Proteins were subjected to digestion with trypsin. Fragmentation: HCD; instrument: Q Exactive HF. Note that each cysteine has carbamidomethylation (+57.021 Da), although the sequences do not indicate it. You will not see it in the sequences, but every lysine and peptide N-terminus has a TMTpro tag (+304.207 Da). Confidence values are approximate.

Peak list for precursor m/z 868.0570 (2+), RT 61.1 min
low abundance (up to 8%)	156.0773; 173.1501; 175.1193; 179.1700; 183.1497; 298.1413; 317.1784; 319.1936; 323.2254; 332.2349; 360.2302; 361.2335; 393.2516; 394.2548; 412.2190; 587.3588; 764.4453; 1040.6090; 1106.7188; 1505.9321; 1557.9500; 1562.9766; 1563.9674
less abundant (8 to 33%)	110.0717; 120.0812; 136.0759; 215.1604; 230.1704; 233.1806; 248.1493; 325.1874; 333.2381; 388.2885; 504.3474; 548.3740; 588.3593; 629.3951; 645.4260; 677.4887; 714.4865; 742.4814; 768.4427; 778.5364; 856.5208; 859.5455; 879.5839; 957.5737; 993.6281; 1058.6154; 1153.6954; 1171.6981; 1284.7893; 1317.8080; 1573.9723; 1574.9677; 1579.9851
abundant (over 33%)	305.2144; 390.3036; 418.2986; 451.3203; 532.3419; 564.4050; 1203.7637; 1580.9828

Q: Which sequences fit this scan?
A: LNPINTTLLK (0.99)

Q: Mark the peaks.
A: y1 = 451.3203 | y2 = 564.4050 | y3 = 677.4887 | y4 = 778.5364 | y5 = 879.5839 | y6 = 993.6281 | y7 = 1106.7188 | y8 = 1203.7637 | y9 = 1317.8080 | b1 = 418.2986 | b2 = 532.3419 | b3 = 629.3951 | b4 = 742.4814 | b5 = 856.5208 | b6 = 957.5737 | b7 = 1058.6154 | b8 = 1171.6981 | b9 = 1284.7893 | b7-H2O = 1040.6090 | b8-H2O = 1153.6954 | a1 = 390.3036 | a2 = 504.3474 | a4 = 714.4865 | prec-NH3 2+ = 859.5455 | internal NPI = 325.1874 | intact tag = 305.2144

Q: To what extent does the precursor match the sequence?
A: A theoretical m/z of 868.0523 puts the error at +5.4 ppm.

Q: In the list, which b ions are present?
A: b1, b2, b3, b4, b5, b6, b7, b8 and b9.

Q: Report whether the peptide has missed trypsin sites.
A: No missed sites.

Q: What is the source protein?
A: Protein NDRG3 (NDRG3, Q9UGV2), residues 277 to 286.